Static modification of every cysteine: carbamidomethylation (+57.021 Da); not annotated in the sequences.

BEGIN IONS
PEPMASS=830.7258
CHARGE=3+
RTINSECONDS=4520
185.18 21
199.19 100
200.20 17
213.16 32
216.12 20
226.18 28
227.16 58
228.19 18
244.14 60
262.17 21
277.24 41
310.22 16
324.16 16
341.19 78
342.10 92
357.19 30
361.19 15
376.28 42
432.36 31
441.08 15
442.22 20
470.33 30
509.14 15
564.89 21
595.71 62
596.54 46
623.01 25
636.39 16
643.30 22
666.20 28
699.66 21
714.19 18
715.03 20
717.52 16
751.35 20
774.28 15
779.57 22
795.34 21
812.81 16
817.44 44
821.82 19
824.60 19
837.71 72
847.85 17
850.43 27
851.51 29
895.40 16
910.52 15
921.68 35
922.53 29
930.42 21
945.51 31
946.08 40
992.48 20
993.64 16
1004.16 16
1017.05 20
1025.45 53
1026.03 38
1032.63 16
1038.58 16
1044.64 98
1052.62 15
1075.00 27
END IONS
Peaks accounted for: 310.22: y2; 636.39: y5; 824.60: y7; 1032.63: y9; 837.71: y15²⁺; 945.51: y17²⁺; 1075.00: y19²⁺; 213.16: b2; 342.10: b3; 441.08: b4; 817.44: b7; 324.16: b3-H2O; 185.18: a2; 895.40: y8 or y16²⁺
Proposed sequence: DPEVCTDPTQLTTHAMGVNIYK (90%)
Mods: only the fixed ones
Chemical formula: C106H168N28O37S2
Error: -0.4 ppm
Species: Mus musculus
Stretches of unproven order: D1-P2, T6-D7, P8-T13, H14-A15, M16-G17, V18-I20, Y21-K22

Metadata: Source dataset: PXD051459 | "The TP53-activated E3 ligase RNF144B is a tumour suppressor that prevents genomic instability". Organism(s): Mus musculus. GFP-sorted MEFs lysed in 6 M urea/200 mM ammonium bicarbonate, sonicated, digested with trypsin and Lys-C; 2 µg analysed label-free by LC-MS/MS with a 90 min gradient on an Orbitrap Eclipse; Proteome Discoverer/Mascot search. Recorded for this sample: material: oncogene-expressing (E1A, HRas G12V) mouse embryonic fibroblasts; genotype: Rnf144b knockdown (shRNA); medium: DMEM with 10% FBS. The proteins underwent trypsin digestion. Instrument used: Orbitrap Eclipse. Fragmentation used: HCD. Expect fragment mass errors of up to 0.5 m/z.